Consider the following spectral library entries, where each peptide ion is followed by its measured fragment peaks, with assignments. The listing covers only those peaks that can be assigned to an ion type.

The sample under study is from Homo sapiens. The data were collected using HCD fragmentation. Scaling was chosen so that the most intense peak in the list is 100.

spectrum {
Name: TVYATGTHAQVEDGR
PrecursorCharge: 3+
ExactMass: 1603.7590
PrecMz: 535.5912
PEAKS
110.071 : 4 Imm-H
136.075 : 19 Imm-Y
158.092 : 2 y1-NH3
173.091 : 2 internal-AT
173.128 : 100 a2
175.118 : 2 y1
201.122 : 19 b2
207.112 : 10 internal-YA-CO
209.102 : 3 internal-HA
215.113 : 2 y2-NH3
232.139 : 48 y2
235.106 : 6 internal-YA
336.153 : 1 internal-YAT
347.166 : 6 y3
364.185 : 2 b3
379.171 : 2 y7-NH3(2+)
397.181 : 2 internal-TGTH
456.218 : 10 y8(2+)
458.201 : 2 y4-H2O
476.208 : 7 y4
506.742 : 3 y9(2+)
575.275 : 8 y5
576.770 : 5 y11-H2O(2+)
577.271 : 5 y11-H2O(2+)+i
585.775 : 14 y11(2+)
612.288 : 5 y12-H2O(2+)
621.294 : 9 y12(2+)
685.318 : 6 y6-H2O
686.312 : 5 y6-NH3
693.820 : 6 y13-H2O(2+)
694.319 : 6 y13-H2O(2+)+i
702.825 : 20 y13(2+)
703.328 : 26 y6
774.370 : 20 y7
911.428 : 9 y8
1012.474 : 2 y9
1069.500 : 3 y10
1170.546 : 2 y11
}
Reliability: 99%

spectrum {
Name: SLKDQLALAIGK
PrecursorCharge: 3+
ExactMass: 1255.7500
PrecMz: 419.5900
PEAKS
129.103 : 45 y1-H2O
130.088 : 9 y1-NH3
147.114 : 19 y1
157.135 : 31 internal-LA-CO
173.130 : 55 a2
185.130 : 32 internal-LA
186.125 : 18 y2-H2O
187.109 : 5 y2-NH3
201.125 : 14 b2
204.136 : 100 y2
242.152 : 5 internal-QL
244.095 : 12 internal-DQ
244.132 : 6 internal-KD
251.175 : 7 y5(2+)
256.168 : 26 internal-ALA
278.145 : 6 b5-NH3(2+)
286.658 : 9 b5(2+)
298.215 : 5 internal-LAL
313.190 : 4 internal-QLA
317.221 : 65 y3
343.201 : 4 b6(2+)
357.179 : 7 internal-DQL
369.255 : 5 internal-LALA
372.191 : 10 internal-KDQ
388.259 : 78 y4
426.241 : 7 b4-H2O
428.215 : 5 internal-DQLA
444.251 : 12 b4
485.276 : 14 internal-LKDQ
501.344 : 81 y5
528.829 : 18 y10(2+)
554.296 : 11 b5-H2O
555.285 : 13 b5-NH3
572.307 : 76 b5
572.383 : 53 y6
668.367 : 7 b6-NH3
685.388 : 32 b6
739.408 : 6 b7-NH3
756.431 : 19 b7
928.552 : 7 y9
}
Reliability: 90%

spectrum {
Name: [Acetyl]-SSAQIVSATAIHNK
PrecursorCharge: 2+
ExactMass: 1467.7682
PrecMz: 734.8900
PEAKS
199.072 : 13 b2-H2O
200.103 : 13 internal-AQ
261.156 : 9 y2
270.108 : 46 b3-H2O
287.134 : 11 internal-SAQ
288.118 : 72 b3
398.166 : 9 b4-H2O
398.215 : 44 y3
416.176 : 54 b4
529.261 : 52 b5
582.331 : 10 y5
628.332 : 14 b6
683.382 : 16 y6
754.422 : 28 y7
841.451 : 61 y8
940.519 : 100 y9
1053.606 : 40 y10
}
Reliability: 99%

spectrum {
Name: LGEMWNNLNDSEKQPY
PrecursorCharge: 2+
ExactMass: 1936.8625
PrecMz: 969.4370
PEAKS
136.076 : 10 Imm-Y
159.091 : 10 Imm-W
171.113 : 10 b2
182.081 : 8 y1
187.071 : 4 internal-GE
279.134 : 100 y2
300.155 : 23 b3
389.182 : 11 y3-H2O
407.194 : 4 y3
431.195 : 7 b4
473.234 : 5 internal-SEKQ
535.288 : 5 y4
589.280 : 7 a5
617.274 : 5 b5
731.316 : 5 b6
828.335 : 9 b7-NH3
941.418 : 6 b8-NH3
958.444 : 6 b8
980.429 : 5 y8
1207.558 : 4 y10
1304.578 : 5 y11-NH3
1321.600 : 10 y11
1507.682 : 6 y12
1531.689 : 5 b13
1641.736 : 9 b14-H2O
1642.729 : 12 b14-NH3
1659.745 : 19 b14
}
Reliability: 99%

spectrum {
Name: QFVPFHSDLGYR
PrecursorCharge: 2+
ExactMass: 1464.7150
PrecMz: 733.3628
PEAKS
101.071 : 5 a1
110.071 : 22 Imm-H
120.081 : 12 Imm-F
136.075 : 7 Imm-Y
158.092 : 2 y1-NH3
175.118 : 14 y1
197.127 : 2 internal-VP
201.122 : 5 internal-DL-CO
217.133 : 12 internal-PF-CO
229.118 : 3 internal-DL
245.128 : 4 internal-PF
248.139 : 44 a2
258.123 : 36 b2-H2O
259.104 : 7 b2-NH3
276.133 : 48 b2
285.133 : 4 internal-FH
340.122 : 3 internal-HSD
357.191 : 15 b3-H2O
375.202 : 24 b3
382.186 : 6 internal-PFH
395.203 : 4 y3
415.200 : 5 y7-H2O(2+)
424.205 : 27 y7(2+)
488.733 : 1 y8-H2O(2+)
497.740 : 7 y8(2+)
508.287 : 40 y4
537.261 : 4 y9-H2O(2+)
537.759 : 5 y9-H2O(2+)+i
546.265 : 28 y9(2+)
584.241 : 6 internal-PFHSD
595.796 : 5 y10(2+)
623.314 : 7 y5
710.344 : 27 y6
724.852 : 13 parent-NH3(2+)
830.377 : 3 y7-NH3
847.403 : 26 y7
940.426 : 1 b8-H2O
994.469 : 11 y8
1073.505 : 4 y9-H2O
1091.523 : 100 y9
1190.589 : 9 y10
}
Reliability: 99%